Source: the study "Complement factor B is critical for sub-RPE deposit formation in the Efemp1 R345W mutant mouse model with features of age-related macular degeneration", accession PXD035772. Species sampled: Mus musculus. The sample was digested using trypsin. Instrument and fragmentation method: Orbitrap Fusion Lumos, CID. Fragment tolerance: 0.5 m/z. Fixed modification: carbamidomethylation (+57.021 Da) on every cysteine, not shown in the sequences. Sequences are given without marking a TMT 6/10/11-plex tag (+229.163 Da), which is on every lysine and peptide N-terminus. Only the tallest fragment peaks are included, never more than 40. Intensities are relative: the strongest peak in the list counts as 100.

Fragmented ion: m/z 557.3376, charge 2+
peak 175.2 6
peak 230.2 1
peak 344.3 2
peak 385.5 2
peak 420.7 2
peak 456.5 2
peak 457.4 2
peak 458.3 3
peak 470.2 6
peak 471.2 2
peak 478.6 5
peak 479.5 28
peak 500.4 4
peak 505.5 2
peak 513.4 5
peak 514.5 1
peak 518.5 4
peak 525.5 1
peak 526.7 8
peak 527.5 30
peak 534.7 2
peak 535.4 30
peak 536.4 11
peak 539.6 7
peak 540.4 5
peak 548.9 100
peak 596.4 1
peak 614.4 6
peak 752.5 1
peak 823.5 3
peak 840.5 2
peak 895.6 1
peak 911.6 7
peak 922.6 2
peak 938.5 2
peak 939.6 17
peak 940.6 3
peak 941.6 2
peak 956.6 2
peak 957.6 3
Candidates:
  NRTPAAVR: 99%
Modified residues: only the fixed ones | Elemental formula: C44[13C]4H85N16[15N]O13 | Theoretical neutral mass: 1112.6617 Da | Matched intensity: 18% | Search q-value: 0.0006 | Source protein: Acidic leucine-rich nuclear phosphoprotein 32 family member B (Anp32b, Q9EST5) | Location: 13-20
Fragment ions: 175.2 = y_1 | 344.3 = b_1 | 500.4 = b_2 | 513.4 = y_5 | 514.5 = y_5+i | 596.4 = y_6-18 | 614.4 = y_6 | 823.5 = b_6-17 | 840.5 = b_6 | 911.6 = a_7 | 922.6 = b_7-17 | 939.6 = b_7 | 940.6 = b_7+i